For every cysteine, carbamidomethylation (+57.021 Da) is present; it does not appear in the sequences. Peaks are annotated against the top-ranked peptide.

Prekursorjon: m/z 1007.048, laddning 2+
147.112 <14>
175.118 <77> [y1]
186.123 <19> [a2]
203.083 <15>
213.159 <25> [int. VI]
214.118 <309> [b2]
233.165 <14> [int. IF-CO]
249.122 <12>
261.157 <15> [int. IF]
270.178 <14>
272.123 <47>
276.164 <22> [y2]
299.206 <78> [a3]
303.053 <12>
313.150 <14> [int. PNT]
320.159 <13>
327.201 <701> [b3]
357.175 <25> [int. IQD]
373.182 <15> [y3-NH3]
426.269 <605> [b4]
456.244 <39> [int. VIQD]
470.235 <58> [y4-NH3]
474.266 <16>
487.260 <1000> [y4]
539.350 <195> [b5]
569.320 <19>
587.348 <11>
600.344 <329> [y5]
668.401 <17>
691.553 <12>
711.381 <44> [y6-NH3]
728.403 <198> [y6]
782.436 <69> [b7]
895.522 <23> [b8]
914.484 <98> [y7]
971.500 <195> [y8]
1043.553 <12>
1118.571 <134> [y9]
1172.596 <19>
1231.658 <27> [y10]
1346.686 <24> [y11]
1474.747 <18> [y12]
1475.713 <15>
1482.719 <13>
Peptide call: [Carbamyl]-AVIVIQDIFGWQLPNTR, 99%
Modifications: carbamylation on the N-terminus
Elemental formula: C93H145N25O25
Protein: Carboxymethylenebutenolidase homolog (CMBL, Q96DG6)
Location: 44-60
Organism: Homo sapiens
Neutral mass: 2012.081 Da

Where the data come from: Sample from Homo sapiens. Sample details: material: glioblastoma cell line cells. Fragmentation: HCD.